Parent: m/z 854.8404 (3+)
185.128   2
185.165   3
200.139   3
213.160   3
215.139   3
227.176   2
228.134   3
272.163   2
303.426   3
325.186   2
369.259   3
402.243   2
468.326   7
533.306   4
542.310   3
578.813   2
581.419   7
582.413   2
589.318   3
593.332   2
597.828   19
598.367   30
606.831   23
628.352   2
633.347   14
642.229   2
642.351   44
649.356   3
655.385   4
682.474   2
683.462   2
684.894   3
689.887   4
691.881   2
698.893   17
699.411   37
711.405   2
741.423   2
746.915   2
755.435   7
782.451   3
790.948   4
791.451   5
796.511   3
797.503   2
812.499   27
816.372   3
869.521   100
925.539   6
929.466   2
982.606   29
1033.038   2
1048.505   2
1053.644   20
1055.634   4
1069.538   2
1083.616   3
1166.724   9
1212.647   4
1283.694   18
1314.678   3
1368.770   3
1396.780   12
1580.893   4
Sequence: RIVVLTNEGTEALLALGITPVGAVR
Estimated confidence: confident
Competing matches: nothing close
PTMs: none
Elemental formula: C114H200N32O34
Precursor mass error: +3.5 ppm
Explained intensity: 89%
Species: Bacillus atrophaeus
Peak identities:
AL internal 185.13
IV-CO internal 185.17
IV internal 213.16
LT internal 215.14
LL internal 227.18
VGA internal 228.13
GIT internal 272.16
PVGA internal 325.19
b3 369.26
y4 402.24
b4 468.33
b10-H2O 2+ 533.31
b10 2+ 542.31
b5 581.42
b11-H2O 2+ 597.83
y6 598.37
b11 2+ 606.83
b12-H2O 2+ 633.35
b12 2+ 642.35
b13-H2O 2+ 689.89
b13 2+ 698.89
y7 699.41
b14-NH3 2+ 746.92
b14 2+ 755.44
b15-NH3 2+ 782.45
b15 2+ 790.95
b15 2+ isotope 791.45
b7 796.51
y8 812.50
y9 869.52
b8 925.54
y10 982.61
y11 1053.64
b10 1083.62
y12 1166.72
b11 1212.65
b12 1283.69
b13 1396.78
b15 1580.89

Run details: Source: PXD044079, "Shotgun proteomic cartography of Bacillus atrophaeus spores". Source organism: Bacillus atrophaeus ATCC 9372. Sample details: strain: ATCC 9372; material: spores; extract: SDS-PAGE single band, trypsin digest. Proteins were subjected to digestion with trypsin. Source instrument: Q Exactive HF.